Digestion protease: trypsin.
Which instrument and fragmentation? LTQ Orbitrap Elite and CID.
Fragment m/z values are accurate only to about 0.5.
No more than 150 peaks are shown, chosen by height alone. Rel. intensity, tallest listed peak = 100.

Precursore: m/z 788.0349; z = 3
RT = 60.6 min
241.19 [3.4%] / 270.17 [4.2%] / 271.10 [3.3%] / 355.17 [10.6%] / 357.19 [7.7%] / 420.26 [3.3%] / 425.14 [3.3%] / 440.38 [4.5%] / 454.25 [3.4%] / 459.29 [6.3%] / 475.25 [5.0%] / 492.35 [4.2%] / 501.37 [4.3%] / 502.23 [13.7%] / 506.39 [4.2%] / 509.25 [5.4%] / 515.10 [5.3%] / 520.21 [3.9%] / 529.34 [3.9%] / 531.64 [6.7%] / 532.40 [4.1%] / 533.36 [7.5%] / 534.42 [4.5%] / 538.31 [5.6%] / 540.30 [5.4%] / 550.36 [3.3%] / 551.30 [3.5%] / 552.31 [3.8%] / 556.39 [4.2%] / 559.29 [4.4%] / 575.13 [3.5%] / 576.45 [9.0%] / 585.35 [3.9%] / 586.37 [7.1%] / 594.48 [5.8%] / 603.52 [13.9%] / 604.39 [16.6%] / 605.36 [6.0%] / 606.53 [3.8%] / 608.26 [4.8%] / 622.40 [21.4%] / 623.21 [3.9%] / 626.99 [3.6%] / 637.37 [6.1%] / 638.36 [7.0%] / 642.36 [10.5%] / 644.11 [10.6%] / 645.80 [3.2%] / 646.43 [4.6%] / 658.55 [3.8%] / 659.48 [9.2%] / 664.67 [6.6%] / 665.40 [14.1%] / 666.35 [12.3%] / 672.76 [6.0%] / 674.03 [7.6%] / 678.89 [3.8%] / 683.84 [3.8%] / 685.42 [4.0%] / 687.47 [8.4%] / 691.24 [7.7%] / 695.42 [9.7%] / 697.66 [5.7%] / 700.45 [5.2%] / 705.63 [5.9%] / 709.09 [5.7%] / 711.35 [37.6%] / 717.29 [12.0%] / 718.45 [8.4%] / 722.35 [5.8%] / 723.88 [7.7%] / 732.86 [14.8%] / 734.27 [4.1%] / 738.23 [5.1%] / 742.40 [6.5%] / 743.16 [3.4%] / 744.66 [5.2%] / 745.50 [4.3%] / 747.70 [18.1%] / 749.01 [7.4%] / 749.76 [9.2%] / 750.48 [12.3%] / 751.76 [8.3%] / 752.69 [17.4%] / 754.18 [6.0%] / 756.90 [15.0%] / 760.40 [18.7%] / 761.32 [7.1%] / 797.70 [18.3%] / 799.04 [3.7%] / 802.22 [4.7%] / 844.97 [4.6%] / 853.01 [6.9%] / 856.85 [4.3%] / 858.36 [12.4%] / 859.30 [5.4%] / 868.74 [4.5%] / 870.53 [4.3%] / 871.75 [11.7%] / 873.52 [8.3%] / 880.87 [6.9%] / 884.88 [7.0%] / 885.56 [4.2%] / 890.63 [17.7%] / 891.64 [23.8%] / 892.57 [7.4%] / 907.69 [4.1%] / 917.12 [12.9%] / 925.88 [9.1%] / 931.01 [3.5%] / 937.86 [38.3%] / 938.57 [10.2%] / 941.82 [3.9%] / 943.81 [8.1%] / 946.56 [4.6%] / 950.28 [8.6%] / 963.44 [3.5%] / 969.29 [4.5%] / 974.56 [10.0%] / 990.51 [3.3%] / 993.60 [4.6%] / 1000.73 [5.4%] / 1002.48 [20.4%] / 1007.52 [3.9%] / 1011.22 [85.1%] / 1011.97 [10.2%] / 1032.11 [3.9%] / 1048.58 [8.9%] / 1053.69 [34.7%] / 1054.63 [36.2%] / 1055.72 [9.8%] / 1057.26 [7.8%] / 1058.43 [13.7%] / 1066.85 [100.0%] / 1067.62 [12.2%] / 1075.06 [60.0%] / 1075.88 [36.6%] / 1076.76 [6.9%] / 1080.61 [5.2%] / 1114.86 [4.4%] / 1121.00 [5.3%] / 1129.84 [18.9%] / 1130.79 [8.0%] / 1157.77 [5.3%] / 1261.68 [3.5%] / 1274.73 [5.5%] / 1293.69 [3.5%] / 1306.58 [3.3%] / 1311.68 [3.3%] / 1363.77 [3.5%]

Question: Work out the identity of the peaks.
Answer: y5+ (659.48); y6+ +T (760.40); y8+ +DV (974.56); y11+ +SVT (1261.68); y16++ (937.86); y17++ +F (1011.22); y18++ +Q (1075.06); y18+++ (717.29); b5+ (603.52); b13++ (752.69); y5-NH3+ (642.36); y15-H2O++ (871.75); y13++ or y19+++ (750.48); y6+ M+1 (761.32)

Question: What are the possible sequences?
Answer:
- NVQFNYPHTSVTDVTQNNFH (confidence 99%)

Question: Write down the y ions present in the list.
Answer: y5, y6, y8, y11, y16, y17 and y18.

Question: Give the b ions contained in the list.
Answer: b5 and b13.

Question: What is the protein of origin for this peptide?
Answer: Inter-alpha-trypsin inhibitor heavy chain H2 (ITIH2, P19823), residues 500 to 519.